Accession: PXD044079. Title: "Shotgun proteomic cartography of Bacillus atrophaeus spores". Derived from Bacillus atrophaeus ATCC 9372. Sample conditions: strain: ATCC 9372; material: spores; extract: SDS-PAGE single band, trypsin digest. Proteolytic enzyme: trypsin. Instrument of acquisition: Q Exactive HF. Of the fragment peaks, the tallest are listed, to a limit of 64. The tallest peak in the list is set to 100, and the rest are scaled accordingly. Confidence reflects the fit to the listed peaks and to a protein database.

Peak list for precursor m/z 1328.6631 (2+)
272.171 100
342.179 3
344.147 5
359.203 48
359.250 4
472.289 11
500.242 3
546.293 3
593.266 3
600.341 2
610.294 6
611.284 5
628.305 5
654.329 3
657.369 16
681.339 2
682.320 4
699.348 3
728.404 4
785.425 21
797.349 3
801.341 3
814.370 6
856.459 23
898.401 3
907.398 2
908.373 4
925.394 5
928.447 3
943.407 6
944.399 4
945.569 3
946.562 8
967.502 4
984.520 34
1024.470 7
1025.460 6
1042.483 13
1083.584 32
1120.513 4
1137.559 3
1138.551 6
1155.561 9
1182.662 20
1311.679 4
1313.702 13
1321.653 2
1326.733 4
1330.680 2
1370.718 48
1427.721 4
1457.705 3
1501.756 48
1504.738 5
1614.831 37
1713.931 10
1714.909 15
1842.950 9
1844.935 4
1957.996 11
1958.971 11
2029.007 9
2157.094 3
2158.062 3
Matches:
* AGINGSQADEVIMGMVVQAGAGQIPSR (very high, 99%)
Molecular formula: C110H186N34O38S2; Calculated mass: 2655.3109 Da; Precursor error: +0.3 ppm; Explained intensity: 71%; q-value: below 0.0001; Protein: acetyl-CoA C-acetyltransferase (BATR1942_10390, A0ABM5LYN8); Species: Bacillus atrophaeus; Order taken from the database: A1-S6, P25-R27
Explained peaks: 1370.718 y14, 1501.756 y15, 359.203 y3, 1614.831 y16, 984.520 y10, 1083.584 y11, 856.459 y9, 785.425 y8, 1182.662 y12, 657.369 y6, 1313.702 y13, 1042.483 b11, 472.289 y4, 1957.996 y19, 1713.931 y17, 1155.561 b12, 1842.950 y18, 2029.007 y20, 1024.470 b11-H2O, 943.407 b10, 814.370 b9, 610.294 b7-H2O, 1025.460 b11-NH3, 1138.551 b12-NH3, 611.284 b7-NH3, 925.394 b10-H2O, 344.147 internal DEV, 628.305 b7, 728.404 y7, 967.502 y10-NH3, 682.320 b8-NH3, 2157.094 y21, 1137.559 b12-H2O, 699.348 b8, 342.179 y3-NH3, 797.349 b9-NH3, 500.242 b6, 600.341 y5, 681.339 b8-H2O